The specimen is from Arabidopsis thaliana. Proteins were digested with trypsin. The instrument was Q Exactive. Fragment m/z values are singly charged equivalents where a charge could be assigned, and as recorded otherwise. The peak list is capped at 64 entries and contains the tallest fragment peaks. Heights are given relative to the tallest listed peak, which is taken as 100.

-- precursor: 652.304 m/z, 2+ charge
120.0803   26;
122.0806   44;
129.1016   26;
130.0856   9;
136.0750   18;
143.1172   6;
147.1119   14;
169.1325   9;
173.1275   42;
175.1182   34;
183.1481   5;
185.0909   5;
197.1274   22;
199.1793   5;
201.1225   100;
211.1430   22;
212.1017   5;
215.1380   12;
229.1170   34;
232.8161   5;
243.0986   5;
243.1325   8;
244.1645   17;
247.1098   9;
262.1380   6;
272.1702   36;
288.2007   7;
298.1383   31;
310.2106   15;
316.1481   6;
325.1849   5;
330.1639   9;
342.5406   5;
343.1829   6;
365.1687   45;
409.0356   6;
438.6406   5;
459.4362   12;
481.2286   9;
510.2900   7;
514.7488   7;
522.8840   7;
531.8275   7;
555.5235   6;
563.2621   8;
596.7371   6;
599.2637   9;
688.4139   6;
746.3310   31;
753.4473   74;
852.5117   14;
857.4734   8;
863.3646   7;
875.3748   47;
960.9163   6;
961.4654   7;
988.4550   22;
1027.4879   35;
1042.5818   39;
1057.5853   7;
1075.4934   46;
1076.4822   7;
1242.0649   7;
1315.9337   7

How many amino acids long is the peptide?
Residue count: 11.

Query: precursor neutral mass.
1302.593 Da, which is the difference m/z − 1.00728 multiplied by 2.

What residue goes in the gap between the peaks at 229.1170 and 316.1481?
The spacing comes out at 87.0311. That corresponds to serine (S), residue mass 87.0320.

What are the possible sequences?
* DLSLEFSSYDK	near certain

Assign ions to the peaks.
y(1) (147.1119), y(2) (262.1380), y(5) (599.2637), y(6) (746.3310), y(7) (875.3748), y(8) (988.4550), y(9) (1075.4934), b(2) (229.1170), b(3) (316.1481), y(1)-H2O (129.1016), y(1)-NH3 (130.0856), b(3)-H2O (298.1383), a(2) (201.1225), internal-SLE (330.1639), imm(F) (120.0803), imm(Y) (136.0750)

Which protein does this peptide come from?
Large ribosomal subunit protein mL102 (rPPR5) (At2g37230, Q9ZUU3), residues 677 to 687; the same sequence is also encoded elsewhere (other genes: 2).

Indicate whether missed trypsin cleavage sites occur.
No missed sites.

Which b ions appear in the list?
b2 and b3.